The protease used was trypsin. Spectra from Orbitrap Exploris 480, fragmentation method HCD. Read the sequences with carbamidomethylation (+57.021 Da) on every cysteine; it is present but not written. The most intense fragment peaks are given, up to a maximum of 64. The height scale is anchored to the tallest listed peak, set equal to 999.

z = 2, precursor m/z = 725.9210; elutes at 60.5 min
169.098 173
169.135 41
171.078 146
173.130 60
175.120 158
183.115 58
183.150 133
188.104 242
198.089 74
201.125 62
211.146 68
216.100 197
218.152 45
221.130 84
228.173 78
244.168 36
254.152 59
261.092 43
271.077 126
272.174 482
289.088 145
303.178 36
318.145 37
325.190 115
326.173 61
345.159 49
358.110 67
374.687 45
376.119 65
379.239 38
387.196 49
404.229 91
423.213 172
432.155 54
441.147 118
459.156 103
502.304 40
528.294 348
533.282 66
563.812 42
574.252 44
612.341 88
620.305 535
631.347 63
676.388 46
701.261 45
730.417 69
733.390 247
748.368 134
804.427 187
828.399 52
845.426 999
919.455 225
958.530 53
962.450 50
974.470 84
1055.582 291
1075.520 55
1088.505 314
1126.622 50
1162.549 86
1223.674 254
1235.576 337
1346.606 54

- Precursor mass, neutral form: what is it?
  Using (m/z − 1.00728) × 2, the mass is 1449.827 Da.

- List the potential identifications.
  1. VKPAPIDVEAAAAAK (prob. 99%)

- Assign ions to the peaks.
  y11++ = 528.294; y11 = 1055.582; y13 = 1223.674; y13++ = 612.341; b2 = 228.173; y8 = 730.417; b2-NH3 = 211.146; y7 = 631.347; y2-NH3 = 201.125; internal PID = 326.173; y10 = 958.530; y12 = 1126.622; y14++ = 676.388; y2 = 218.152; y12++ = 563.812; y6 = 502.304; b4-NH3 = 379.239

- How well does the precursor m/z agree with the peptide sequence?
  The error is +5.7 ppm relative to the theoretical m/z of 725.9168.

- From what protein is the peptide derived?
  serine--tRNA ligase (101743384, A0A8R1WGZ4), residues 472 to 486; the same sequence is also encoded elsewhere (other genes: 1).

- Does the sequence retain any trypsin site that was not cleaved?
  No missed sites.